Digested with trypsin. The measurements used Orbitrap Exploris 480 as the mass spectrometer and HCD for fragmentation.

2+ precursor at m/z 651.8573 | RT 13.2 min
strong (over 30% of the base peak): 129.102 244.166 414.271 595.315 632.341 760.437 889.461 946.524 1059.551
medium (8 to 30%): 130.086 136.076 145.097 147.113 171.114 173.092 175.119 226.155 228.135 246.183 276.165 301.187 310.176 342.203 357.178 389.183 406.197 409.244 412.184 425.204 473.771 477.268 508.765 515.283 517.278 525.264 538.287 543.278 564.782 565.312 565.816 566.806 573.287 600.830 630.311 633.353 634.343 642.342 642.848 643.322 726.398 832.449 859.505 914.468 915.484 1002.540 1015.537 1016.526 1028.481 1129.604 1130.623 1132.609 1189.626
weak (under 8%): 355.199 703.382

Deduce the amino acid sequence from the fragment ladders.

For the precursor at m/z 651.8573 in charge state 2+, the neutral mass is 1301.700 Da.

Here is the y series, read from the C-terminus and starting from water plus a proton (19.018):
y1 147.113: +128.095 = K
y2 244.166: +97.053 = P
y? 632.341: +388.175 = an open gap
y? 760.437: +128.096 = K
y? 859.505: +99.068 = V
y? 1132.609: +273.104 = possibly S + W (order not shown)
y? 1189.626: +57.017 = G
Delta mass, final y ion to intact peptide (MH+): 113.08 = L/I

b ladder as read from the N-terminus, with a proton (1.007) as the base:
b2 171.114: +170.107 = possibly A + V, or G + L/I (order not shown)
b3 228.135: +57.021 = G
b4 357.178: +129.043 = E
b6 543.278: +186.100 = possibly S + V (order not shown)
b? 1059.551: +516.273 = an open gap
From the last b ion to the whole peptide (MH+, less water): 225.15 = possibly K + P (order not shown)

The complement of y 859.505 lies 87.03 from b 357.178: S

Reading, N- to C-terminus: LGGESVK[388.175 Da]PK (unresolved stretches are given as masses). L = Leu or Ile.

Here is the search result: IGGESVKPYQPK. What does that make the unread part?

388.175 = PYQ (calculated 388.175)
Whole peptide: calculated 1301.698 Da, measured 1301.700.

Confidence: 99%
Labelled peaks: y1+ = 147.113; y2+ = 244.166; y5+ = 632.341; y6+ = 760.437; y7+ = 859.505; y8++ = 473.771; y9++ = 538.287; y10+ = 1132.609; y10++ = 566.806; y11+ = 1189.626; y11++ = 595.315; b2+ = 171.114; b3+ = 228.135; b4+ = 357.178; b6+ = 543.278; b10+ = 1059.551; y1-H2O+ = 129.102; y1-NH3+ = 130.086; y2-H2O+ = 226.155; y3-NH3+ = 355.199; y4-H2O+ = 517.278; b6-H2O+ = 525.264; b9-NH3+ = 914.468; a6+ = 515.283; precursor-H2O++ = 642.848; internal PYQ = 389.183; Imm-Y = 136.076